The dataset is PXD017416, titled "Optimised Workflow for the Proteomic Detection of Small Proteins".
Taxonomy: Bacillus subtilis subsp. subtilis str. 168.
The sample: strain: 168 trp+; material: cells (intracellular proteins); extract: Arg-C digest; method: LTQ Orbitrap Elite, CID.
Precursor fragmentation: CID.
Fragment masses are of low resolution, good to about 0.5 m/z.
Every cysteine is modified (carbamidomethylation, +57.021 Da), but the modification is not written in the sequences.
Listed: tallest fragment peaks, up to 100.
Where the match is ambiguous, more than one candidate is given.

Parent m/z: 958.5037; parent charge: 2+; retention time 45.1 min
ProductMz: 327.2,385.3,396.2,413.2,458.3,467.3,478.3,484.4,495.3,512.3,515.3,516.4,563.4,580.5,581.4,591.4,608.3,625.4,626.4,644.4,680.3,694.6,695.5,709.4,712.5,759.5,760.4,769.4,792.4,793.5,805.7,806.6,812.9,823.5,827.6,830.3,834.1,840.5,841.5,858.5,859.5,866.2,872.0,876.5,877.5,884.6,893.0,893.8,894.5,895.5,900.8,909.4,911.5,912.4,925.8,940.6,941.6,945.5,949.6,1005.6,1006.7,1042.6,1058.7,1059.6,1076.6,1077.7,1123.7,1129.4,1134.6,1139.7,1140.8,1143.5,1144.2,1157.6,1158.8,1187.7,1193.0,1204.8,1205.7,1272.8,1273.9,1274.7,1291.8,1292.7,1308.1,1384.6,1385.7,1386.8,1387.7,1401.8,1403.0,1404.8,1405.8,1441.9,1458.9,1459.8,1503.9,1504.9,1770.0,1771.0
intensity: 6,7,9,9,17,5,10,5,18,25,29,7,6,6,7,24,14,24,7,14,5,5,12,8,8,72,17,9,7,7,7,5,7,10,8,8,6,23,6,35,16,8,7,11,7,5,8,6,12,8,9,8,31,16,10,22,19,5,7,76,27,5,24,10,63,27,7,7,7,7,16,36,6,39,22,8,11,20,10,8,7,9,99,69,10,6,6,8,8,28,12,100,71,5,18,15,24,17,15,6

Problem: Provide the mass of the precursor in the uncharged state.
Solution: M = (m/z − 1.00728) × 2 = 1914.993 Da.

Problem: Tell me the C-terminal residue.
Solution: Lysine (K)

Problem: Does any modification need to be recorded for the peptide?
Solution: No, there is none to report.

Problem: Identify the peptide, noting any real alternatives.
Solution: ANNLVISQAFVDEGPTLK
Certainty: 99%
Also possible: n/a

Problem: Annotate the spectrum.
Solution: 385.3 a4 | 396.2 b4-NH3 | 413.2 b4 | 458.3 y4 | 484.4 a5 | 495.3 b5-NH3 | 512.3 b5 | 515.3 y5 | 516.4 y5 isotope | 608.3 b6-NH3 | 625.4 b6 | 644.4 y6 | 695.5 b7-NH3 | 712.5 b7 | 759.5 y7 | 760.4 y7 isotope | 823.5 b8-NH3 | 840.5 b8 | 858.5 y8 | 859.5 y8 isotope | 866.2 y16^2+ | 894.5 b9-NH3 | 895.5 b9-NH3 isotope | 911.5 b9 | 912.4 b9 isotope | 949.6 parent-H2O^2+ | 1005.6 y9 | 1006.7 y9 isotope | 1058.7 b10 | 1076.6 y10 | 1077.7 y10 isotope | 1139.7 b11-H2O | 1157.6 b11 | 1158.8 b11 isotope | 1187.7 y11-NH3 | 1204.8 y11 | 1205.7 y11 isotope | 1272.8 b12 | 1273.9 b12 isotope | 1274.7 y12-NH3 | 1291.8 y12 | 1292.7 y12 isotope | 1386.8 y13-H2O | 1401.8 b13 | 1403.0 b13 isotope | 1404.8 y13 | 1405.8 y13 isotope | 1441.9 b14-NH3 | 1458.9 b14 | 1459.8 b14 isotope | 1503.9 y14 | 1504.9 y14 isotope | 1770.0 b17 | 1771.0 b17 isotope

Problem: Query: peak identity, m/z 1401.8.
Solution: For m/z 1401.8, the assignment is b13: the first 13 residues (ANNLVISQAFVDE), charge 1+.